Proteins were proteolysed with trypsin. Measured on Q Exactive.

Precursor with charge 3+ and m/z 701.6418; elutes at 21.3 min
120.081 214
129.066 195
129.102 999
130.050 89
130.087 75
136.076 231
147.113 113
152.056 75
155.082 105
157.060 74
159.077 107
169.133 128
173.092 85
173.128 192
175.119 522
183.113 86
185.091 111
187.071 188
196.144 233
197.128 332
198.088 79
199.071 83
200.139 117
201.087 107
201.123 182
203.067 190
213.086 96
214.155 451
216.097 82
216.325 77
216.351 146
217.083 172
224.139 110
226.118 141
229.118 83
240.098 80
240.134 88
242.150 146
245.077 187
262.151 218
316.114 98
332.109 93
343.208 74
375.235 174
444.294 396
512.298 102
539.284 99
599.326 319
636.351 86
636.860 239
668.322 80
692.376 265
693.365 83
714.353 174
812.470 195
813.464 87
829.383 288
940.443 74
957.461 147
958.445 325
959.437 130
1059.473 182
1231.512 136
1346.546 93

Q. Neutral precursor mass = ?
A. The expression (m/z − 1.00728) × 3 evaluates to 2101.904 Da.

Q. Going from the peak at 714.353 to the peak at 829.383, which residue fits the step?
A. A gap of 115.030 fits aspartate (D), residue mass 115.027.

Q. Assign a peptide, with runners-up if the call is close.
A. {"QILSDEADGDTEDDSHLSR": "secure"}

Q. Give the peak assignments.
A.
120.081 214 unknown
129.066 195 unknown
129.102 999 unknown
130.050 89 unknown
130.087 75 unknown
136.076 231 unknown
147.113 113 unknown
152.056 75 unknown
155.082 105 unknown
157.060 74 unknown
159.077 107 unknown
169.133 128 unknown
173.092 85 unknown
173.128 192 unknown
175.119 522 y1
183.113 86 unknown
185.091 111 unknown
187.071 188 unknown
196.144 233 unknown
197.128 332 unknown
198.088 79 unknown
199.071 83 unknown
200.139 117 unknown
201.087 107 unknown
201.123 182 unknown
203.067 190 unknown
213.086 96 unknown
214.155 451 a2
216.097 82 unknown
216.325 77 unknown
216.351 146 unknown
217.083 172 unknown
224.139 110 b2-H2O
226.118 141 unknown
229.118 83 unknown
240.098 80 unknown
240.134 88 unknown
242.150 146 b2
245.077 187 unknown
262.151 218 y2
316.114 98 int(DEA)
332.109 93 int(SDE)
343.208 74 unknown
375.235 174 y3
444.294 396 unknown
512.298 102 y4
539.284 99 b5-H2O
599.326 319 y5
636.351 86 unknown
636.860 239 unknown
668.322 80 b6-H2O
692.376 265 unknown
693.365 83 unknown
714.353 174 y6
812.470 195 unknown
813.464 87 unknown
829.383 288 y7
940.443 74 unknown
957.461 147 unknown
958.445 325 unknown
959.437 130 unknown
1059.473 182 y9
1231.512 136 y11
1346.546 93 y12